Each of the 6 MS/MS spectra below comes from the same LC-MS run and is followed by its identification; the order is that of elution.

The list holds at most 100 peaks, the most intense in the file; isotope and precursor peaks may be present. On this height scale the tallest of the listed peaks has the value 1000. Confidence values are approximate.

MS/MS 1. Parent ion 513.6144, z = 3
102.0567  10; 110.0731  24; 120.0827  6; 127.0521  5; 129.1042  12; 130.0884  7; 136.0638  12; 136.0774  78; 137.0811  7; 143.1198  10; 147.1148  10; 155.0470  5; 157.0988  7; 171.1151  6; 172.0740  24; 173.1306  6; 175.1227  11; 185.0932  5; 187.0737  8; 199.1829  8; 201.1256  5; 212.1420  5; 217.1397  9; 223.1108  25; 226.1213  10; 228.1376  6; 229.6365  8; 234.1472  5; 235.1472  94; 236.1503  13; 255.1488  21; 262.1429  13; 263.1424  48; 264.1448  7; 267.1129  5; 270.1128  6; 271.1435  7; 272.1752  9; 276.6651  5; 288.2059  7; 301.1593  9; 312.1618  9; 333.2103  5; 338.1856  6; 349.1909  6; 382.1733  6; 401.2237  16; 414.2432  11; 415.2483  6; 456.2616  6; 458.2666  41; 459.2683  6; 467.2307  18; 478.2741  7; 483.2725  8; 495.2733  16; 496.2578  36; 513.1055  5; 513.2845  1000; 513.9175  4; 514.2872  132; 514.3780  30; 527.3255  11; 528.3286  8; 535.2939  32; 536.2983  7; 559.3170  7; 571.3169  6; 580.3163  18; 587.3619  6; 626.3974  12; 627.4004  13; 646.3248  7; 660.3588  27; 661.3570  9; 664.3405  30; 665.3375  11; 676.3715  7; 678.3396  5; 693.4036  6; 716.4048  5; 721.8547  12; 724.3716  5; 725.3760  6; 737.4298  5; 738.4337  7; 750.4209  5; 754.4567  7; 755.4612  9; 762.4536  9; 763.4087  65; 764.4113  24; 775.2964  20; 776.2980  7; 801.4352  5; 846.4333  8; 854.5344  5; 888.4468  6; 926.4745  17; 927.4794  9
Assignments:
147.1148,y1
262.1429,y2
458.2666,y4
229.6365,y4(2+)
559.3170,y5
660.3588,y6
846.4333,y8
201.1256,b2
338.1856,b3
467.2307,b4
580.3163,b5
693.4036,b6
750.4209,b7
129.1042,y1-H2O
130.0884,y1-NH3
173.1306,a2
102.0567,imm E
110.0731,imm H
459.2683,y4 M+1
661.3570,y6 M+1
Interpretation: SIHELLGETTPVDK - 99%
Apparently also in the isolation window: VYVEGPFSK/2 at m/z 513.27, with y2 234.1472, b2 263.1424, y4 478.2741, y5 535.2939, y6 664.3405, y7 763.4087, y8 926.4745

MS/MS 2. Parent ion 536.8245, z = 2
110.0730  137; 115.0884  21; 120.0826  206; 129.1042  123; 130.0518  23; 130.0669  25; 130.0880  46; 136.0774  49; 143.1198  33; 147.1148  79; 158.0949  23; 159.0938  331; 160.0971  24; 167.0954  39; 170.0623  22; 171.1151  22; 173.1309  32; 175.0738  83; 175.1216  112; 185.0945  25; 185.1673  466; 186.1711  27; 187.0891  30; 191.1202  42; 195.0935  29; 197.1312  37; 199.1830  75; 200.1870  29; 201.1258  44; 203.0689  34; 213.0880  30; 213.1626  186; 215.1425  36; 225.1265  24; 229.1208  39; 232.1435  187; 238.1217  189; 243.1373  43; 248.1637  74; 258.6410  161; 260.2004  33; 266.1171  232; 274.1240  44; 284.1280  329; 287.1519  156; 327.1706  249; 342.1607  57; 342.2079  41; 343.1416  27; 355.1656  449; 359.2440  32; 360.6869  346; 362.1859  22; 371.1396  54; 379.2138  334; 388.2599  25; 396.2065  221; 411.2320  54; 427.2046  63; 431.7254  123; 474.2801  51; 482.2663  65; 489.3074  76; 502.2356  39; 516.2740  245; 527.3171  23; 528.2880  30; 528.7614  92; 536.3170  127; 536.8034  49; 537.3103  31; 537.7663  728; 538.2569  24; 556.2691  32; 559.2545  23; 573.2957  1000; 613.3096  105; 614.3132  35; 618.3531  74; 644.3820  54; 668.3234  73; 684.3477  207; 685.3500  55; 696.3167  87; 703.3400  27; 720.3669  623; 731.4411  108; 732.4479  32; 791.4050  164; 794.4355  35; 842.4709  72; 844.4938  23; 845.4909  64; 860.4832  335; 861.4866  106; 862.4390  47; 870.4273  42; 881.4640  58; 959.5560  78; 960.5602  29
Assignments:
147.1148,y1
260.2004,y2
388.2599,y3
489.3074,y4
618.3531,y5
731.4411,y6
860.4832,y7
959.5560,y8
213.1626,b2
342.2079,b3
129.1042,y1-H2O
130.0880,y1-NH3
842.4709,y7-H2O
185.1673,a2
186.1711,a2 M+1
732.4479,y6 M+1
861.4866,y7 M+1
960.5602,y8 M+1
Interpretation: IVELETQLK - 99%
Apparently also in the isolation window: DSWAMAYTK/2 at m/z 536.75, with b2 203.0689, y2 248.1637, y3 411.2320, y4 482.2663, y5 613.3096, y6 684.3477, y7 870.4273

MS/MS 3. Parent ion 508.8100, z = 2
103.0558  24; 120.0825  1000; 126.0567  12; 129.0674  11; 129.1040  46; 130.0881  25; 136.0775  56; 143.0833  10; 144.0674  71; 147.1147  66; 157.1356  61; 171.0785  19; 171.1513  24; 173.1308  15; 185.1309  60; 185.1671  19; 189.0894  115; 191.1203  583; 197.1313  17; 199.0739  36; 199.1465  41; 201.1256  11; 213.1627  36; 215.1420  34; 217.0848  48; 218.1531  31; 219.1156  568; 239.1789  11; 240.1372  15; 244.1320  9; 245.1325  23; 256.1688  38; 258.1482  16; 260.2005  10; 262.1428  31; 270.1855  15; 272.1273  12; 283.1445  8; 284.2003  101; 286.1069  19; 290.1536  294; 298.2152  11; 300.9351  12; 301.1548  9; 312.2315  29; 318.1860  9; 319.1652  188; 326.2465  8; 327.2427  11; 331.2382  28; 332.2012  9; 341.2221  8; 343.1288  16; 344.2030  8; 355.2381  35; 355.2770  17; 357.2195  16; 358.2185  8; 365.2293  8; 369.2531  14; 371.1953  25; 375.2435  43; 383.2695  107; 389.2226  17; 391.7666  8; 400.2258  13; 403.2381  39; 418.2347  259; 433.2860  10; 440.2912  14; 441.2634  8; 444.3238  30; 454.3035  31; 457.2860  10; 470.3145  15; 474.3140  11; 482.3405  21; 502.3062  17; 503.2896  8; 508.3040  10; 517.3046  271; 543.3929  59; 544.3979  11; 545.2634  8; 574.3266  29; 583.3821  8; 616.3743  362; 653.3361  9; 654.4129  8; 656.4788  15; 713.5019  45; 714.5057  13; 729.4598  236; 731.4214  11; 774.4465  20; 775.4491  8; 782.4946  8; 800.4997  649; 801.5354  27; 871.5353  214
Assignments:
147.1147,y1
218.1531,y2
331.2382,y3
444.3238,y4
543.3929,y5
656.4788,y6
713.5019,y7
217.0848,b2
129.1040,y1-H2O
130.0881,y1-NH3
201.1256,y2-NH3
391.7666,y8-H2O(2+)
199.0739,b2-H2O
286.1069,b3-H2O
343.1288,b4-H2O
189.0894,a2
544.3979,y5 M+1
714.5057,y7 M+1
Interpretation: DTSGIVLLAK - 90%
Apparently also in the isolation window: FAALVVVGDK/2 at m/z 509.81, with b2 219.1156, y2 262.1428, b3 290.1536, y3 319.1652, b4 403.2381, y4 418.2347, b5 502.3062, y5 517.3046, y6 616.3743, y7 729.4598, y8 800.4997, y9 871.5353

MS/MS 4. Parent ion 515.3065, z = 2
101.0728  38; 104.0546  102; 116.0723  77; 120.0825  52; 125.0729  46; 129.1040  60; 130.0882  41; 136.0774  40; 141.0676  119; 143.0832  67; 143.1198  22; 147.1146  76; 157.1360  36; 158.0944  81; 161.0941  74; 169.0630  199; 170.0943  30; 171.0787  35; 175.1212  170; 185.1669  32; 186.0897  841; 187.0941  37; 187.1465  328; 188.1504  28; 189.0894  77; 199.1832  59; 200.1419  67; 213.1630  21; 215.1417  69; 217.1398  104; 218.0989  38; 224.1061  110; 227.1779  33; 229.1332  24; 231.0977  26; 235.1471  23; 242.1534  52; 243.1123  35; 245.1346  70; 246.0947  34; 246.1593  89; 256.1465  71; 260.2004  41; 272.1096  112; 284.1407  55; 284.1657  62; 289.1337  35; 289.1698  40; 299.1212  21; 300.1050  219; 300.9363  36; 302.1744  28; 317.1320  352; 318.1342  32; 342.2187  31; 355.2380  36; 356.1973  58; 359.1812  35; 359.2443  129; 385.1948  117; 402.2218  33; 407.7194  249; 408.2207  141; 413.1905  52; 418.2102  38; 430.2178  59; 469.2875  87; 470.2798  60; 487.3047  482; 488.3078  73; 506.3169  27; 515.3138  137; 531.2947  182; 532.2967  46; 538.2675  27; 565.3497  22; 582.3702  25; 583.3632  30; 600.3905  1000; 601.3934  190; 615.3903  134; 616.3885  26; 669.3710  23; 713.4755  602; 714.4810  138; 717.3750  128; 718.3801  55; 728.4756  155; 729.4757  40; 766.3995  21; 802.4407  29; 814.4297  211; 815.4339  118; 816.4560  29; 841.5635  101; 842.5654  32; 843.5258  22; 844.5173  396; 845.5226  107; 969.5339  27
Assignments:
175.1212,y1
246.1593,y2
359.2443,y3
487.3047,y4
600.3905,y5
713.4755,y6
844.5173,y7
186.0897,b2
317.1320,b3
430.2178,b4
229.1332,y2-NH3
342.2187,y3-NH3
470.2798,y4-NH3
583.3632,y5-NH3
169.0630,b2-NH3
299.1212,b3-H2O
300.1050,b3-NH3
413.1905,b4-NH3
158.0944,a2
289.1337,a3
402.2218,a4
199.1832,internal LI-CO
217.1398,internal ML-CO
218.0989,internal NM-CO
227.1779,internal LI
242.1534,internal IQ
245.1346,internal ML
246.0947,internal NM
355.2380,internal LIQ
359.1812,internal NML
101.0728,imm Q
104.0546,imm M
187.0941,b2 M+1
318.1342,b3 M+1
488.3078,y4 M+1
601.3934,y5 M+1
714.4810,y6 M+1
845.5226,y7 M+1
Interpretation: ANMLIQLAR - 99%

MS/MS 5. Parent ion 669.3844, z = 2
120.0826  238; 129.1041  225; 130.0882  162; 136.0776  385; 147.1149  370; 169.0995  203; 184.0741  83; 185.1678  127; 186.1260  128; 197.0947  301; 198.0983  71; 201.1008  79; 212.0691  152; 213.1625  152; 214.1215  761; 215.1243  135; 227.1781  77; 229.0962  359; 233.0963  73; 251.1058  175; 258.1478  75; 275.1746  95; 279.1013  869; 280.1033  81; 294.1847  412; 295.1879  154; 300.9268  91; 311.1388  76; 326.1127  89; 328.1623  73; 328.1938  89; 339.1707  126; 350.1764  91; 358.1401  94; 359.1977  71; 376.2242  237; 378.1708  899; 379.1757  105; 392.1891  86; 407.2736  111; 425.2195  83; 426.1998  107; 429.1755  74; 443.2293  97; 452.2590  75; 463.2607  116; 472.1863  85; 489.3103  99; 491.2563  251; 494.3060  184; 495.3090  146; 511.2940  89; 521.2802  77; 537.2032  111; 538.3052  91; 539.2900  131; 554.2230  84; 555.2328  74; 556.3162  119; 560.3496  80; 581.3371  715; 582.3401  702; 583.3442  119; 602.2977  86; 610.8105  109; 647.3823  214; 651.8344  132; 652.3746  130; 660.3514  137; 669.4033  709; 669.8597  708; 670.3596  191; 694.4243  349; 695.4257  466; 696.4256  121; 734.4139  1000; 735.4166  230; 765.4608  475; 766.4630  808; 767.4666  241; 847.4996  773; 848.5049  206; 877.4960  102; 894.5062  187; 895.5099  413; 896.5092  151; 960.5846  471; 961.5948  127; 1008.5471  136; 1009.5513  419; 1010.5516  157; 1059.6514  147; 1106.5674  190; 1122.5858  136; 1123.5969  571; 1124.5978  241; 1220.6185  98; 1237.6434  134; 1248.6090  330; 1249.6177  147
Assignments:
147.1149,y1
275.1746,y2
376.2242,y3
489.3103,y4
560.3496,y5
647.3823,y6
734.4139,y7
847.4996,y8
960.5846,y9
1059.6514,y10
279.1013,b2
378.1708,b3
491.2563,b4
129.1041,y1-H2O
130.0882,y1-NH3
258.1478,y2-NH3
359.1977,y3-NH3
251.1058,a2
350.1764,a3
463.2607,a4
328.1938,internal DVL
136.0776,imm Y
280.1033,b2 M+1
379.1757,b3 M+1
735.4166,y7 M+1
848.5049,y8 M+1
961.5948,y9 M+1
Interpretation: YDVLISSALTQK - 90%
Apparently also in the isolation window: VNNNEAISSLFK/2 at m/z 668.36, with b2 214.1215, y2 294.1847, y3 407.2736, y4 494.3060, y5 581.3371, y6 694.4243, y7 765.4608, y8 894.5062, y9 1008.5471

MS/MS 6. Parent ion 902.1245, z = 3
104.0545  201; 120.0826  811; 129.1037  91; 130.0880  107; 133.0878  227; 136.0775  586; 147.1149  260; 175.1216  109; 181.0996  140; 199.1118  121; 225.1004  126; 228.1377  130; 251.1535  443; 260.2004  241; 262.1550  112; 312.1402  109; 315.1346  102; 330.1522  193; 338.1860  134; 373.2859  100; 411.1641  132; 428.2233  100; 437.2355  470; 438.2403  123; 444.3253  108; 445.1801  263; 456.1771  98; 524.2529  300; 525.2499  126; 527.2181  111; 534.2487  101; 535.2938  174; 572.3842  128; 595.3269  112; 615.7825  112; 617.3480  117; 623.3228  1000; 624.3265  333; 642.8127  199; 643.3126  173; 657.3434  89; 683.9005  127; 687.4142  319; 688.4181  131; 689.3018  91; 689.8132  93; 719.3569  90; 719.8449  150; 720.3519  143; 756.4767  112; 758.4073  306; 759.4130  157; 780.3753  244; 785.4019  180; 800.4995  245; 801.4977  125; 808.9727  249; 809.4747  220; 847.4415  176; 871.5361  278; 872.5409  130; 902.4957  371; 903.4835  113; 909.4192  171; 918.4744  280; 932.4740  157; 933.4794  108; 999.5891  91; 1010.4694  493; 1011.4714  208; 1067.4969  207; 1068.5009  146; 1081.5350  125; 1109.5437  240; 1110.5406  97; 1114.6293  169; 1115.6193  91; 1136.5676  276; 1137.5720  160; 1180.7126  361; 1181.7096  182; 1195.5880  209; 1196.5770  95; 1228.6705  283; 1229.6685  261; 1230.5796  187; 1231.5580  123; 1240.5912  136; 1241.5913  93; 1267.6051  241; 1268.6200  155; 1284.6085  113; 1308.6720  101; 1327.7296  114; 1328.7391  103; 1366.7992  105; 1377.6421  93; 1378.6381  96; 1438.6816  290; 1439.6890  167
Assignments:
147.1149,y1
260.2004,y2
373.2859,y3
444.3253,y4
572.3842,y5
687.4142,y6
800.4995,y7
871.5361,y8
999.5891,y9
1114.6293,y10
1228.6705,y11
1327.7296,y12
411.1641,b4
524.2529,b5
623.3228,b6
1067.4969,b10
534.2487,b10(2+)
615.7825,b11(2+)
1377.6421,b12
129.1037,y1-H2O
130.0880,y1-NH3
918.4744,y16-H2O(2+)
525.2499,b10-H2O(2+)
595.3269,a6
312.1402,internal PMT-H2O
315.1346,internal DQA
330.1522,internal PMT
445.1801,internal PMTD
527.2181,internal TDYF
104.0545,imm M
120.0826,imm F
136.0775,imm Y
624.3265,b6 M+1
688.4181,y6 M+1
801.4977,y7 M+1
872.5409,y8 M+1
1068.5009,b10 M+1
1229.6685,y11 M+1
1328.7391,y12 M+1
1378.6381,b12 M+1
Interpretation: GSHELVPMTDYFVNDQAIDQAIIK - 99%

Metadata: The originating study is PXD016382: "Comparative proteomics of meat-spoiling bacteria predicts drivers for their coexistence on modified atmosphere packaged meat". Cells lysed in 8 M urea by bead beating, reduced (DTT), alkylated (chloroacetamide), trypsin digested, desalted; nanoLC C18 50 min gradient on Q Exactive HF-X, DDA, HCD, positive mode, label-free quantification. Experimental condition: material: bacterial cells; medium: meat simulation medium; time: exponential growth phase. Protease for the digest: trypsin. Spectra were acquired by HCD fragmentation; the instrument was Q Exactive HF-X.